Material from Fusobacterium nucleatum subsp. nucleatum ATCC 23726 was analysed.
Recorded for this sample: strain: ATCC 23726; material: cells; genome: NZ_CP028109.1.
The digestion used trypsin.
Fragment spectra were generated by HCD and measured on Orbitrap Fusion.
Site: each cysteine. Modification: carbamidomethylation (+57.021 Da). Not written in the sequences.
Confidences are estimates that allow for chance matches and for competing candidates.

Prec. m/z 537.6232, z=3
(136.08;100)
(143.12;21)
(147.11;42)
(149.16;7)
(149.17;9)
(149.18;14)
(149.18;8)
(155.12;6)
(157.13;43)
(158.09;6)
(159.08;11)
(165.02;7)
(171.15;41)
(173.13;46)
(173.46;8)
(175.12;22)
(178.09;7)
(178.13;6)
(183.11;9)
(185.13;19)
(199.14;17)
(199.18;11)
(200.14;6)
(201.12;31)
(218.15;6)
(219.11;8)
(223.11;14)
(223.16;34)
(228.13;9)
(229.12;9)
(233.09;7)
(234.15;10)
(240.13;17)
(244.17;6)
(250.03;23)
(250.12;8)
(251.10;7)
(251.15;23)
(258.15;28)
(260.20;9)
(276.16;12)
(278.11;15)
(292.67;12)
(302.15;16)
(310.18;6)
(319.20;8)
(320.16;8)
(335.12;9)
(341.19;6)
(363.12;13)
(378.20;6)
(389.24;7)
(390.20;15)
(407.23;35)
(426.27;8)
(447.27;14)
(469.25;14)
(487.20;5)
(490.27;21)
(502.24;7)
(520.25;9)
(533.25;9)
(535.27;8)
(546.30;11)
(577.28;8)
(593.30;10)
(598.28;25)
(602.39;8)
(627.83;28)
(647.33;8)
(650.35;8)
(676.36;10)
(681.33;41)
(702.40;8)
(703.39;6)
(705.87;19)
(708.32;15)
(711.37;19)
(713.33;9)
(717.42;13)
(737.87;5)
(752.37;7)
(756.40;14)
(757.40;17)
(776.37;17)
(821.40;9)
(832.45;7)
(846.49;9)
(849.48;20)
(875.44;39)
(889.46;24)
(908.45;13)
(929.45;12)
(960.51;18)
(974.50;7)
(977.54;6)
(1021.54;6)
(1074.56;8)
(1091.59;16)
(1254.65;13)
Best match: VTGVYNQGK(+14.02)FINEK (prob. 90%)
Mods: methylation on K9
Protein's organism: Fusobacterium nucleatum
Neutral mass: 1609.848 Da
Residues whose order the peaks leave open: G8-K9, F10-I11
Fragment annotation: 136.08: Imm-Y, 173.13: a2, 147.11: y1, 201.12: b2, 627.83: y10++, 258.15: b3, 849.48: y7, 705.87: y12++, 960.51: y8-NH3, 240.13: b3-H2O, 1091.59: y9, 390.20: y3, 756.40: y13++, 1254.65: y10, 276.16: y2, 546.30: y9++, 183.11: b2-H2O, 1074.56: y9-NH3, 320.16: int GVY, 650.35: y5, 977.54: y8